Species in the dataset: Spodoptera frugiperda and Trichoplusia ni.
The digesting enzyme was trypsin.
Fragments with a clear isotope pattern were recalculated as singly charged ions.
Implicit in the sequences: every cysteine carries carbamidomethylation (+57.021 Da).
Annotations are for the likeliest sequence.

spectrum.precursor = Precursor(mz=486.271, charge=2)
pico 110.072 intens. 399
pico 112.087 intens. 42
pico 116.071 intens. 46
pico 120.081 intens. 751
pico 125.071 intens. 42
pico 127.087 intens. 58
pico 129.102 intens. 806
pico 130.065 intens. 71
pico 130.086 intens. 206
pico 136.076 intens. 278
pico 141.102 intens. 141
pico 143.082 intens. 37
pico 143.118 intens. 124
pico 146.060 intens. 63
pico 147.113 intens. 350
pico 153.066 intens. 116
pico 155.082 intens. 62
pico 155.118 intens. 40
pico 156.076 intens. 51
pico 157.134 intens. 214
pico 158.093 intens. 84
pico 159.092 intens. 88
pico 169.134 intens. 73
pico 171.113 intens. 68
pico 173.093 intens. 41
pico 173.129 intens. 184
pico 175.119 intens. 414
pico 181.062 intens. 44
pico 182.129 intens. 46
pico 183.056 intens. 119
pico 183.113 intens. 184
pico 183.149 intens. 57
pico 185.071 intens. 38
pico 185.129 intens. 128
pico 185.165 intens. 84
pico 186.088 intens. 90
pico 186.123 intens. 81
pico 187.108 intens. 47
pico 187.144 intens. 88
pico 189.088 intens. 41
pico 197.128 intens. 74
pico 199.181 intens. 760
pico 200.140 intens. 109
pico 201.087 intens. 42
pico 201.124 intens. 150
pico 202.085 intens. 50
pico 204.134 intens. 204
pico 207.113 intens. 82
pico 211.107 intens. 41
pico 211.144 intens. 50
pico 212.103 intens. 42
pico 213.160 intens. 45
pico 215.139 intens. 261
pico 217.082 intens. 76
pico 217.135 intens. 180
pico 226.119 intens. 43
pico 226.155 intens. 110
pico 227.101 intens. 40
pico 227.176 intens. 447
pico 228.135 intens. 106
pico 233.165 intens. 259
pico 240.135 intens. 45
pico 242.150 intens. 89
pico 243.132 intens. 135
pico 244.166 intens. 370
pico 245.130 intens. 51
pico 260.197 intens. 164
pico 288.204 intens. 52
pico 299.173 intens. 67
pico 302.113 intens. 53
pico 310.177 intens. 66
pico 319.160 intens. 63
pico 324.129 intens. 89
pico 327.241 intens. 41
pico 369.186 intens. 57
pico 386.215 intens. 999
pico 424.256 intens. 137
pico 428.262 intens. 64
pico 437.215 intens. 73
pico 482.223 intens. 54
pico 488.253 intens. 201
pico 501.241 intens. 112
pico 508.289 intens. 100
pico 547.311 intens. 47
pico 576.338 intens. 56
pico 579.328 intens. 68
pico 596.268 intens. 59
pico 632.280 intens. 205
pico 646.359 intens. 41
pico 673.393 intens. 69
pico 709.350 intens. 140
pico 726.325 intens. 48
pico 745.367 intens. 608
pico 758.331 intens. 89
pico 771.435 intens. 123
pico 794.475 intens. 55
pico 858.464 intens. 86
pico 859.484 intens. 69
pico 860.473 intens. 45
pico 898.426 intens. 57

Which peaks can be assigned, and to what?
y3 386.215, a2 199.181, y6 745.367, b2 227.176, y1 175.119, y5 632.280, y4 501.241, y1-17 158.093, y3-17 369.186, imm R-17 112.087

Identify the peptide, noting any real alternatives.
LLLMDPNR
How sure: almost certain

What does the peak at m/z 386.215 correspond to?
For m/z 386.215, the assignment is y3: the last 3 residues (PNR), charge 1+.

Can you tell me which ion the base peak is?
The peak at m/z 386.215 comes from y3, that is, the last 3 residues (PNR), charge 1+.